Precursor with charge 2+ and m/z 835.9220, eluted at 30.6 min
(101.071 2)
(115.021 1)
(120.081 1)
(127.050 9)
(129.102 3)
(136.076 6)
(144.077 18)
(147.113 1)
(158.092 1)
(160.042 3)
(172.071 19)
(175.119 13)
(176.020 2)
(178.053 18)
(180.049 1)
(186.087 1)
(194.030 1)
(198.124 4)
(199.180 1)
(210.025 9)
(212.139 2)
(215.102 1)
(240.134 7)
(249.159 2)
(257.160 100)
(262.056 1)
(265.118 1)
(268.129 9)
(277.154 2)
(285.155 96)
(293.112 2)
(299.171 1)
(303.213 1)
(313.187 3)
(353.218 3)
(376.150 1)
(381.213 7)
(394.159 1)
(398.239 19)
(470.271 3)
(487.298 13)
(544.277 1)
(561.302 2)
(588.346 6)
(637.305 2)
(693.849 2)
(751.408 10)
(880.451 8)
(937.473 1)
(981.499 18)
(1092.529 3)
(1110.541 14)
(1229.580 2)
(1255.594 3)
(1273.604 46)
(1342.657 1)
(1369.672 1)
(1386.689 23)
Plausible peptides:
1. (cam)-NLIYETEYTPSKR (confidence 70%)
Neutral mass: 1669.829 Da
Marked peaks: 136.076 immonium Y, 144.077 a1, 158.092 y1-NH3, 172.071 b1, 175.119 y1, 249.159 internal-IY-CO, 257.160 a2, 265.118 internal-YT, 268.129 b2-NH3, 277.154 internal-IY, 285.155 b2, 293.112 internal-YE, 303.213 y2, 313.187 internal-PSK, 376.150 internal-YET-H2O, 381.213 b3-NH3, 394.159 internal-YET, 398.239 b3, 470.271 y4-NH3, 487.298 y4, 544.277 b4-NH3, 561.302 b4, 588.346 y5, 637.305 y10(2+), 693.849 y11(2+), 751.408 y6, 880.451 y7, 981.499 y8, 1092.529 y9-H2O, 1110.541 y9, 1255.594 y10-H2O, 1273.604 y10, 1369.672 y11-NH3, 1386.689 y11

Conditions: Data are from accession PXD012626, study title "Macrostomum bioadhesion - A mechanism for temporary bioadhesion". Sample origin: Macrostomum lignano. Sample conditions: strain: DV1; material: adhesive footprints. Enzyme used for proteolysis: trypsin. Note that the data were acquired on Q Exactive with HCD fragmentation.